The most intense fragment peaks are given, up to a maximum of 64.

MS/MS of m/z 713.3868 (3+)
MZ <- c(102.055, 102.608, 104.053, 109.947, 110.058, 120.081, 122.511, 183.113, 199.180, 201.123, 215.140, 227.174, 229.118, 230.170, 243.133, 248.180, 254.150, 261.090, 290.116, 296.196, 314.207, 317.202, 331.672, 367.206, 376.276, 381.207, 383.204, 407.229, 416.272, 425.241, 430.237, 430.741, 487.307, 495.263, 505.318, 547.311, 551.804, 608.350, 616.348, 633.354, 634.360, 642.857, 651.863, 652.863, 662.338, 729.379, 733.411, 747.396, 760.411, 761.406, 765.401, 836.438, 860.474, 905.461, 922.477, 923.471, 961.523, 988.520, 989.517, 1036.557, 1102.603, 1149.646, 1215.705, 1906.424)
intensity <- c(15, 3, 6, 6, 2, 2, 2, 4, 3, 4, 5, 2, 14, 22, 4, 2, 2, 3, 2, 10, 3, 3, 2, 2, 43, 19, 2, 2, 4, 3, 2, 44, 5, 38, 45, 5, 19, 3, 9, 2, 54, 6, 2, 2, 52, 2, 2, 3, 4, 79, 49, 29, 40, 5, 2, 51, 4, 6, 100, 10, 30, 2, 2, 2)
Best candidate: [TMT6plex]-SVMDVVELISAMEEK[TMT6plex]
Est. probability: 90%
PTMs: a TMT 6/10/11-plex tag on the N-terminus and a TMT 6/10/11-plex tag on K15
Chemical formula: C87[13C]8H162N18[15N]2O30S2
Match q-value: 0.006
Precursor neutral mass: 2137.139 Da
Specificity: one end was not made by the enzyme
Residues whose order the peaks leave open: none
Fragment ions: {"y1": 376.276, "y2": 505.318, "y3": 634.360, "y4": 765.401, "y4^2": 383.204, "y5": 836.438, "y6": 923.471, "y7": 1036.557, "y8": 1149.646, "b1": 317.202, "b2": 416.272, "b3": 547.311, "b4": 662.338, "b5": 761.406, "b6": 860.474, "b7": 989.517, "b8": 1102.603, "y2-18": 487.307, "y3-18": 616.348, "y4-18": 747.396, "y6-18": 905.461, "a5": 733.411, "a7": 961.523, "internal-IS-18": 183.113, "internal-LI-28": 199.180, "internal-IS": 201.123, "internal-EL-28": 215.140, "internal-LI": 227.174, "internal-VE": 229.118, "internal-EL": 243.133, "internal-ME": 261.090, "internal-SAM": 290.116, "internal-LIS-18": 296.196, "internal-LIS": 314.207, "immonium E": 102.055, "immonium M": 104.053, "intact tag": 230.170}

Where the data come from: For digestion, trypsin was used. For these spectra the fragmentation method was HCD.